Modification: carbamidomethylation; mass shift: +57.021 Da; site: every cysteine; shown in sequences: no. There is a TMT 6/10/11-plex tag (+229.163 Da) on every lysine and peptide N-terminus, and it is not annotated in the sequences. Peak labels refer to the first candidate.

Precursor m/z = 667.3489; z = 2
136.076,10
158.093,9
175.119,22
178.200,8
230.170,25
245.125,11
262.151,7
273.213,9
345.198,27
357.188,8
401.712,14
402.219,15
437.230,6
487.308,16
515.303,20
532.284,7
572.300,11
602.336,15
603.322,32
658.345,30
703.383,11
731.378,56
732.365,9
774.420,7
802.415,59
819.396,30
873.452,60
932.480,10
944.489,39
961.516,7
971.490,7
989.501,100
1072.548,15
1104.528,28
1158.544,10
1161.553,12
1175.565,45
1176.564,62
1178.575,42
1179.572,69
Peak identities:
y1-17 158.093
y1 175.119
whole tag 230.170
y2-17 245.125
y2 262.151
b1 345.198
b2 402.219
a3 487.308
b3 515.303
y5 532.284
b4 602.336
y6 603.322
precursor-18^2 658.345
a5 703.383
b5 731.378
y7 732.365
a6 774.420
b6 802.415
y8 819.396
b7 873.452
y9 932.480
b8 944.489
y10-18 971.490
y10 989.501
b9 1072.548
Matches:
#1 DGLSEAAAQSR, 0.99
Mods: only the fixed ones
Calculated monoisotopic mass: 1332.6836 Da
Bond coverage: 10 of 10
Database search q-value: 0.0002
Species: Mus musculus
Stretches of unproven order: none

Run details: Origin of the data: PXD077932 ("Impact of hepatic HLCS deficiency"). Organism of origin: Mus musculus. The sample: run type: fraction series; material: liver; genotype: Hlcs floxed; time: 24 h fasted; tmt mix: eGFP-injected control and iCre-injected Hlcs liver knockout; fraction: 6. Digest: trypsin. Instrument = Orbitrap Fusion Lumos; fragmentation = HCD.